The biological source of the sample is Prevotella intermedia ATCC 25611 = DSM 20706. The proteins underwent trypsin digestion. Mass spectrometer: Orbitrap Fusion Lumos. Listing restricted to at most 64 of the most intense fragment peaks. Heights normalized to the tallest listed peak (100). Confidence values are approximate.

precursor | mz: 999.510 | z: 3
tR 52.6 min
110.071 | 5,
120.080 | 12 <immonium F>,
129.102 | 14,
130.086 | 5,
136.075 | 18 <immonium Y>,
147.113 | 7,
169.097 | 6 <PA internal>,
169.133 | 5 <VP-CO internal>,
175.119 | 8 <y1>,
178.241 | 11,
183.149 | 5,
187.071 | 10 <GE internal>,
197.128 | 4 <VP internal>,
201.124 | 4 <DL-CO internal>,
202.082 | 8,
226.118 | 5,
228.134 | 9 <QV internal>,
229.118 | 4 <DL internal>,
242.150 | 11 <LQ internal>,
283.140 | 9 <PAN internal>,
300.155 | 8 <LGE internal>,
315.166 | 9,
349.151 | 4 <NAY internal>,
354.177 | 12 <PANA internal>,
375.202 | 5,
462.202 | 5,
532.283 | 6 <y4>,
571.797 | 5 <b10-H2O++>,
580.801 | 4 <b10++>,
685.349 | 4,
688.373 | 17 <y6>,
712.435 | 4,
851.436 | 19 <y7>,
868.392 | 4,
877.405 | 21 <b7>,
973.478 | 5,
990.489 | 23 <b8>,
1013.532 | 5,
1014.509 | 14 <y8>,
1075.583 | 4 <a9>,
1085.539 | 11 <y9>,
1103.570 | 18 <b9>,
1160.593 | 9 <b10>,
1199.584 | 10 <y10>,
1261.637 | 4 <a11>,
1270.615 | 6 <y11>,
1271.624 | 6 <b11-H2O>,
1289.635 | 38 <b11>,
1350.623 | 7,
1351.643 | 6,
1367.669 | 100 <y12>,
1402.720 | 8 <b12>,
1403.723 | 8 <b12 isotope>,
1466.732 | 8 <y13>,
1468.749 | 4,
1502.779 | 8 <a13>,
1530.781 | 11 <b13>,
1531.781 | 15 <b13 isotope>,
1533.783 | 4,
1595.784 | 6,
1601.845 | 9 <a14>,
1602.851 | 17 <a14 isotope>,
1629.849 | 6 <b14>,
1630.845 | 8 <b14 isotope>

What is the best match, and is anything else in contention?
EFRIESDLLGELQVPANAYYGVQTQR
ID confidence: 0.99

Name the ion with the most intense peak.
The peak at m/z 1367.669 is the ion y12, which here means the last 12 residues (PANAYYGVQTQR), charge 1+.

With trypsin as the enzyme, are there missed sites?
Total missed: 1 (after R3).

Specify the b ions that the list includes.
b7, b8, b9, b10, b11, b12, b13 and b14.